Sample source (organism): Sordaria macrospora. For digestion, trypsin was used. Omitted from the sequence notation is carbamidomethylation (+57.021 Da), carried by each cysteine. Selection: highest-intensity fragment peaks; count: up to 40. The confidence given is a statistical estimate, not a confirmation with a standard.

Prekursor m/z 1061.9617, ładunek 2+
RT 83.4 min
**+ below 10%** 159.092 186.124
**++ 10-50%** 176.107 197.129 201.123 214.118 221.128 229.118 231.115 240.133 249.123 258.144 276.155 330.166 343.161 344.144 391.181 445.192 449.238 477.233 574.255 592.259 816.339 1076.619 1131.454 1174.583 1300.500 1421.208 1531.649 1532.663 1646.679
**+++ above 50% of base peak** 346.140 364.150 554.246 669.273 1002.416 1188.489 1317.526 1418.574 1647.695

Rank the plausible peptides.
FTDIDLTEGEWFDYDEK (confidence 99%)

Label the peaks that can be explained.
159.092 W immonium
201.123 int(DI-28)
221.128 a(2)
229.118 int(DI)
231.115 b(2)-18
249.123 b(2)
258.144 y(2)-18
276.155 y(2)
330.166 int(TDI)
344.144 int(DID)
346.140 b(3)-18
364.150 b(3)
391.181 y(3)
445.192 int(TDID)
449.238 a(4)
477.233 b(4)
554.246 y(4)
574.255 b(5)-18
592.259 b(5)
669.273 y(5)
816.339 y(6)
1002.416 y(7)
1131.454 y(8)
1188.489 y(9)
1300.500 y(10)-17
1317.526 y(10)
1418.574 y(11)
1531.649 y(12)
1646.679 y(13)

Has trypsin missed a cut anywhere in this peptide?
No site was missed.

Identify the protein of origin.
DUF866 domain protein (SMACR_06259, A0A8S8ZHK9), residues 127 to 143.

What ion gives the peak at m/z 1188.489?
The signal at m/z 1188.489 is annotated y(9): the last 9 residues (GEWFDYDEK), charge 1+.

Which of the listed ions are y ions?
y2, y3, y4, y5, y6, y7, y8, y9, y10, y11, y12 and y13.